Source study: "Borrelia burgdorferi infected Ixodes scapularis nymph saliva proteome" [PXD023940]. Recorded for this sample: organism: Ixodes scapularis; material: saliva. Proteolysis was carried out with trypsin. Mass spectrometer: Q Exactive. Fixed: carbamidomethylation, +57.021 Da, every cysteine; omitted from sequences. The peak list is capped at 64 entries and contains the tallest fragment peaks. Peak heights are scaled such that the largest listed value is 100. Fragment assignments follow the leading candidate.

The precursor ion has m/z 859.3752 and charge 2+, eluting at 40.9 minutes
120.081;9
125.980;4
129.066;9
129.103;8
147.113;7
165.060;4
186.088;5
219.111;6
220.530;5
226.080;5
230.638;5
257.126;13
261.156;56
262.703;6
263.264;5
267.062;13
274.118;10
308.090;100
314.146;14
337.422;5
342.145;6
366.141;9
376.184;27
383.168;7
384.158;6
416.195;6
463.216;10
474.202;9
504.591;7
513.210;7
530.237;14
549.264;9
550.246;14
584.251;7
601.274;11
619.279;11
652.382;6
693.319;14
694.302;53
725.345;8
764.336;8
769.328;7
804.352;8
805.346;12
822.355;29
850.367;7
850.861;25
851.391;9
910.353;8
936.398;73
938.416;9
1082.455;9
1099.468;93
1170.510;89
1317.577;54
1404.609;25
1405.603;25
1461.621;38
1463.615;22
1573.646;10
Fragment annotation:
y(1): 147.11
y(2): 261.16
y(3): 376.18
y(4): 463.22
y(5): 550.25
y(7): 694.30
y(8): 822.36
y(9): 936.40
y(10): 1099.47
y(11): 1170.51
y(12): 1317.58
y(13): 1404.61
y(14): 1461.62
b(2): 129.07
b(3): 257.13
b(4): 314.15
b(7): 619.28
y(1)-H2O: 129.10
y(8)-H2O: 804.35
y(8)-NH3: 805.35
y(10)-NH3: 1082.46
b(5)-H2O: 383.17
b(5)-NH3: 384.16
b(6)-H2O: 530.24
b(7)-H2O: 601.27
b(8)-H2O: 764.34
precursor-H2O^2: 850.37
precursor-NH3^2: 850.86
internal GQ: 186.09
internal FA: 219.11
immonium F: 120.08
y(13) M+1: 1405.60
Candidate: AGQGSFAYNQGSSSN[+0.9840]NK
Conf.: 0.95
Not ruled out: none close
Modified residues: deamidation on N15
Monoisotopic mass: 1716.7340 Da
Mass error: +1.1 ppm
Precursor neutral mass: 1716.736 Da